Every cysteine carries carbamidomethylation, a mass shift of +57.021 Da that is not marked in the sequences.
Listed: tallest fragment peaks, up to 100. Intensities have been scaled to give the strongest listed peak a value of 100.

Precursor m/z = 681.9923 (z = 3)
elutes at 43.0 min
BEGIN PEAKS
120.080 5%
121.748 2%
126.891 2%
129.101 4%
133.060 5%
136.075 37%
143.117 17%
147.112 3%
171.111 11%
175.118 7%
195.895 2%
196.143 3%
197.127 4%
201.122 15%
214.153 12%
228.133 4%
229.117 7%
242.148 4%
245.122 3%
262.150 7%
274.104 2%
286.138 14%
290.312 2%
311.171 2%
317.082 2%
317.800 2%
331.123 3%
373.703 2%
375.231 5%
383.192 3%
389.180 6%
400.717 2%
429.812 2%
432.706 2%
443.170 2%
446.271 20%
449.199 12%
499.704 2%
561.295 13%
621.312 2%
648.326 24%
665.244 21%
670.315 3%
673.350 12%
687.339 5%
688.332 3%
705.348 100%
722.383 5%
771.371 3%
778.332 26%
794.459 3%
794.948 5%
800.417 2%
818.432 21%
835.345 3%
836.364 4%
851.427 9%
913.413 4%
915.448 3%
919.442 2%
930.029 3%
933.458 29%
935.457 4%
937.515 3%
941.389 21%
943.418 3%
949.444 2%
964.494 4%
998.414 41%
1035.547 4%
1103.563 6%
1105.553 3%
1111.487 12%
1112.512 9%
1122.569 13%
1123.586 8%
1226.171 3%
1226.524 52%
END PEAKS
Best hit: DDRYDIYGLDIGSDAISR [0.99]
Calculated mass: 2042.9545 Da | Intensity explained: 72% | Bonds covered: 13 of 17 | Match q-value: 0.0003 | Order not fixed by the main ion series: D1-D5
Peak annotations: 136.075 is immonium Y | 143.117 is int(GL-CO) | 171.111 is int(GL) | 175.118 is y1 | 201.122 is int(IS) | 229.117 is int(DI) | 245.122 is y2-NH3 | 262.150 is y2 | 274.104 is int(SDA) | 286.138 is int(GLD) | 331.123 is int(GSDA) | 375.231 is y3 | 400.717 is y8-H2O²⁺ | 446.271 is y4 | 449.199 is int(DIYG) | 561.295 is y5 | 648.326 is y6 | 665.244 is b5 | 687.339 is y7-H2O | 705.348 is y7 | 778.332 is b6 | 800.417 is y8-H2O | 818.432 is y8 | 915.448 is y9-H2O | 933.458 is y9 | 941.389 is b7 | 998.414 is b8 | 1103.563 is y11 | 1226.524 is b10

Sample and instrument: Proteins were cut into peptides with trypsin. Instrument = Orbitrap Exploris 480; fragmentation = HCD.